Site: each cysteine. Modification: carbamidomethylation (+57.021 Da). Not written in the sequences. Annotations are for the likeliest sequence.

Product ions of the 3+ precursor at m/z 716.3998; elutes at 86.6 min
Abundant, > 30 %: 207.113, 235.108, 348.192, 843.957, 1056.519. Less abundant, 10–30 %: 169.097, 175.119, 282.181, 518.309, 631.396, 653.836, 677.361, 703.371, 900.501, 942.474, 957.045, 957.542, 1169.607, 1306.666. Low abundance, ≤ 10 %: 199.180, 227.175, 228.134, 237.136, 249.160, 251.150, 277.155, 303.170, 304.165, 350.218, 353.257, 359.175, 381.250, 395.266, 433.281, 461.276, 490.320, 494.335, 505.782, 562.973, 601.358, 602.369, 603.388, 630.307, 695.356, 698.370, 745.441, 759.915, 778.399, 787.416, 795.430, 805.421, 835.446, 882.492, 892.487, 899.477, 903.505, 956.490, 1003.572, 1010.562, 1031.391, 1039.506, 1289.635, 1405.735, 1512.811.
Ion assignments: 175.119 -> y1 +R, 304.165 -> y2 +E, 677.361 -> y5 +PYL, 805.421 -> y6 +Q, 942.474 -> y7 +H, 1056.519 -> y8 +N, 1169.607 -> y9 +I, 1306.666 -> y10 +H, 653.836 -> y10 2+, 1405.735 -> y11 +V, 703.371 -> y11 2+, 759.915 -> y12 2+ +I, 795.430 -> y13 2+ +A, 843.957 -> y14 2+ +P, 900.501 -> y15 2+ +L, 957.045 -> y16 2+ +L, 235.108 -> b2 +AY, 348.192 -> b3 +L, 461.276 -> b4 +L, 787.416 -> y6-H2O, 1289.635 -> y10-NH3, 835.446 -> y14-NH3 2+, 207.113 -> a2, 433.281 -> a4, 169.097 -> int. PA, 199.180 -> int. LL-CO, 227.175 -> int. LL, 228.134 -> int. IN, 237.136 -> int. VH, 249.160 -> int. YL-CO, 251.150 -> int. HI, 277.155 -> int. YL, 282.181 -> int. LPA, 350.218 -> int. IVH, 381.250 -> int. PAIV, 395.266 -> int. LLPA, 518.309 -> int. PAIVH, 631.396 -> int. PAIVHI, 957.542 -> y16 2+ isotope
Rank 1: AYLLPAIVHINHQPYLER
P(correct): 99%
Chemical formula: C101H155N27O25
Calculated mass: 2146.1687 Da
Precursor error: +4.1 ppm
Bonds covered: 14 of 17
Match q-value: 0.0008
Observed mass: 2146.178 Da
Peptide ends: one end was not made by the enzyme

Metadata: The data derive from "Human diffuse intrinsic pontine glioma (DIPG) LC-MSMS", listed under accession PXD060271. The origin of the sample is Homo sapiens. Whole cell lysates pulled down with anti-Flag affinity gel; eluates run on SDS-PAGE, Coomassie-stained, all bands excised and in-gel digested; LC-MS/MS on Q Exactive HF; proteins searched against human UniProt at 1% FDR. Experimental condition: material: cells; extract: anti-Flag immunoprecipitation. The proteins were cleaved with trypsin. Run on Q Exactive HF, fragmented with HCD.